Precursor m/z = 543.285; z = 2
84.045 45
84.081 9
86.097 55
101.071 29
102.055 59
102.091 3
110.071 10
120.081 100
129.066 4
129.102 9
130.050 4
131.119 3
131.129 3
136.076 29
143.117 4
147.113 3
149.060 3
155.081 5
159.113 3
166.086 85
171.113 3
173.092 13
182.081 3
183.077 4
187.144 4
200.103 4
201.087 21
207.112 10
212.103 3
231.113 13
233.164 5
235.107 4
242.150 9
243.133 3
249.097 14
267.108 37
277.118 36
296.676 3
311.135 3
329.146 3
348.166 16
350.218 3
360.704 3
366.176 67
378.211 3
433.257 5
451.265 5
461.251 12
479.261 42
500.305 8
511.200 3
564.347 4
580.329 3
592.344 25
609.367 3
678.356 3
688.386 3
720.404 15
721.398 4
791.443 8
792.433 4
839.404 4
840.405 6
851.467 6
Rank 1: EHVIIQAEF
Confidence: 99%
Calculated mass: 1084.5553 Da | Bond coverage: 7 of 8 | Taxon: Homo sapiens | Precursor neutral mass: 1084.555 Da
Explained peaks:
- y1+, 166.086
- b2+, 267.108
- b3+, 366.176
- b4+, 479.261
- b5+, 592.344
- b5++, 296.676
- b6+, 720.404
- b6++, 360.704
- b7+, 791.443
- y2-H2O+, 277.118
- b2-H2O+, 249.097
- b3-H2O+, 348.166
- b4-H2O+, 461.251
- a1+, 102.055
- a4+, 451.265
- a5+, 564.347
- internal-AE-CO, 173.092
- internal-AE-H2O, 183.077
- internal-QA, 200.103
- internal-AE, 201.087
- internal-IQ, 242.150
- internal-QAE-H2O, 311.135
- internal-QAE, 329.146
- internal-HVI, 350.218
- immonium E-H2O, 84.045
- immonium L/I, 86.097
- immonium Q, 101.071
- immonium H, 110.071
- immonium F, 120.081

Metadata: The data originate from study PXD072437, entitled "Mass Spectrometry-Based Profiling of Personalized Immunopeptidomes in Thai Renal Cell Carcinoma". Species: Homo sapiens. No enzymatic digestion preceded the measurement of these peptides. The data come from Q Exactive HF.